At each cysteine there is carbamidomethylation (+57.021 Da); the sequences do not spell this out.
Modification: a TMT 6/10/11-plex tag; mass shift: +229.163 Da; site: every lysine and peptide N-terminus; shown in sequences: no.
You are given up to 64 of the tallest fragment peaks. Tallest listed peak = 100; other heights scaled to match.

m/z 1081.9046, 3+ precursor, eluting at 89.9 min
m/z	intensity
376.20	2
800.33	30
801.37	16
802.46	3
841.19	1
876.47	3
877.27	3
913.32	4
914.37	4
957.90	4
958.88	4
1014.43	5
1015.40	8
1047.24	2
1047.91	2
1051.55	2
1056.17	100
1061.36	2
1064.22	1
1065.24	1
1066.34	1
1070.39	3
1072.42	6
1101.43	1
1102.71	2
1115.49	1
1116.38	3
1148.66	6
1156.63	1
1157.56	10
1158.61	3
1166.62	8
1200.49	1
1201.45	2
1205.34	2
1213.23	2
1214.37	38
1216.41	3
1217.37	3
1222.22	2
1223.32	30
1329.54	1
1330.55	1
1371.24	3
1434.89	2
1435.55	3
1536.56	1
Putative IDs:
* VIDQEHDVVWTEAYIDSTLPQAQK (prob. 90%)
Theoretical neutral mass: 3242.6865 Da
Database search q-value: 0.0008
Source protein: Voltage-dependent calcium channel subunit alpha-2/delta-3 (Cacna2d3, Q9Z1L5)
Location: 443-466
Taxon: Mus musculus
Measured neutral mass: 3242.692 Da
Residues the ladder does not order: V1-A13, D16-T18, P20-K24
Ions assigned:
800.33 → y5
801.37 → y5 M+1
876.47 → b13(2+)
913.32 → y6
957.90 → b14(2+)
1157.56 → b18-NH3(2+) or b18-H2O(2+)
1216.41 → y9
1217.37 → y9 M+1

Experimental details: The sample derives from Mus musculus. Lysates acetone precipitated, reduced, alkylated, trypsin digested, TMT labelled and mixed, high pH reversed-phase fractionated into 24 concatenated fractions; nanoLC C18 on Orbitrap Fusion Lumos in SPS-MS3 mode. The digesting enzyme was trypsin. The technique used to fragment the peptides was CID. Fragment masses are of low resolution, good to about 0.5 m/z.